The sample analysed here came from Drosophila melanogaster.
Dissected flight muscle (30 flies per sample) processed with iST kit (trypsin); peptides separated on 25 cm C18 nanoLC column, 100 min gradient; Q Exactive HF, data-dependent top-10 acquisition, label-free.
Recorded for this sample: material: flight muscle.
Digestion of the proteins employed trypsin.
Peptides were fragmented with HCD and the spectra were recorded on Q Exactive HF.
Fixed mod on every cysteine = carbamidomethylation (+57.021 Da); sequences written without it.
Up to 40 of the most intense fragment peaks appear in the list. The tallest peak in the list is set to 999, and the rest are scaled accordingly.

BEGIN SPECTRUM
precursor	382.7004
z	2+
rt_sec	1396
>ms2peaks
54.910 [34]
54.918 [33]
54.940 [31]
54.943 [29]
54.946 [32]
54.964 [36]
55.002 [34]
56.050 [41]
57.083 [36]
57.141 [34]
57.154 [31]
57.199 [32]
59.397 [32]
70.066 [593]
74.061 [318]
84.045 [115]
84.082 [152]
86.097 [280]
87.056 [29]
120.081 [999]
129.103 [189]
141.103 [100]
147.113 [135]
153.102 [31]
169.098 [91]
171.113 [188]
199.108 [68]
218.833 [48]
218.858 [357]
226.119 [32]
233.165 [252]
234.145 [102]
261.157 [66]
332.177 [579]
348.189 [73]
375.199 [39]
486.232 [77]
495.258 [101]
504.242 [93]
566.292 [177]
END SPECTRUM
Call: TPAFNSK (very high)
Theoretical neutral mass: 763.3865 Da
Error: -0.3 ppm
Matched intensity: 68%
Bond coverage: 6 of 6
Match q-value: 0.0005
Source protein: Staphylococcal nuclease domain-containing protein 1 (Tudor-SN, Q9W0S7)
Residues: 338-344
Peaks accounted for:
120.081 → imm F
70.066 → imm P
332.177 → y6++
74.061 → a1
129.103 → y1-H2O
171.113 → a2
566.292 → y5
84.082 → imm K-NH3
147.113 → y1
234.145 → y2
495.258 → y4
141.103 → int PA-CO
169.098 → int PA
348.189 → y3
199.108 → b2
87.056 → imm N